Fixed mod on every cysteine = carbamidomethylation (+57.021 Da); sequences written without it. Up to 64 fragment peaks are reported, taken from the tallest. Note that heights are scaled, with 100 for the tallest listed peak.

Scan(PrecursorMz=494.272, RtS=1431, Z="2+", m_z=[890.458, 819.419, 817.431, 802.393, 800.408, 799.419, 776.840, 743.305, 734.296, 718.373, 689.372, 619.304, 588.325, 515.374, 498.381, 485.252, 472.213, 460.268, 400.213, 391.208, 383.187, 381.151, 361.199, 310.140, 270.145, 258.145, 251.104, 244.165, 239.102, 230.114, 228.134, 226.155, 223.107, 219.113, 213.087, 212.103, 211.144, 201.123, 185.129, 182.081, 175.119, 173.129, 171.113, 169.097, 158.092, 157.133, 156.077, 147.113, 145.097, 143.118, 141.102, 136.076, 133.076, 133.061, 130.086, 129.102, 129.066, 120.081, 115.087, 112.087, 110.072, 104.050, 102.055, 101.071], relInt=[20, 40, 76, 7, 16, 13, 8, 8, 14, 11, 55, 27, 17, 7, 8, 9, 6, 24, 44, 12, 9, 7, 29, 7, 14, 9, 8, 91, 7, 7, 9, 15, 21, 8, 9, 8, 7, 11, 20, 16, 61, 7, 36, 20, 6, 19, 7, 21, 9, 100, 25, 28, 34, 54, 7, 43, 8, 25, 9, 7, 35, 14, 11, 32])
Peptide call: AVQTQVWR
How sure: 99%
Next best: none
Chemical formula: C44H70N14O12
Calculated monoisotopic mass: 986.5298 Da
Share of listed intensity explained: 35%
Fragment matches:
101.071,imm. Q
112.087,imm. R-17
143.118,a2
158.092,y1-17
171.113,b2
175.119,y1
361.199,y2
460.268,y3
588.325,y4
689.372,y5
799.419,y6-18
800.408,y6-17
817.431,y6

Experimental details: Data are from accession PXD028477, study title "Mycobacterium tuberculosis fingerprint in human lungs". Species in the dataset: Homo sapiens and Mycobacterium tuberculosis H37Rv. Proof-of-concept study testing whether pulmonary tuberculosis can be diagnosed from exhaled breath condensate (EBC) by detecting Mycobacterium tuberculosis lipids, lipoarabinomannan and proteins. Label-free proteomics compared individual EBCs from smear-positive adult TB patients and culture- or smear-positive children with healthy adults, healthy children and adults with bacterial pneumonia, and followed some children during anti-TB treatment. EBC lyophilised; 35 µg protein in 5% SDS, TCEP/chloroacetamide, S-Trap trypsin digestion; nanoLC C18 50 cm, 60 min gradient, Q Exactive HF-X DDA top12 HCD; Mascot search against human and M. tuberculosis H37Rv. Recorded for this sample: material: exhaled breath condensate; extract: total protein, trypsin digest. The protein sample was treated with trypsin for digestion. Note that the instrument was Q Exactive HF-X.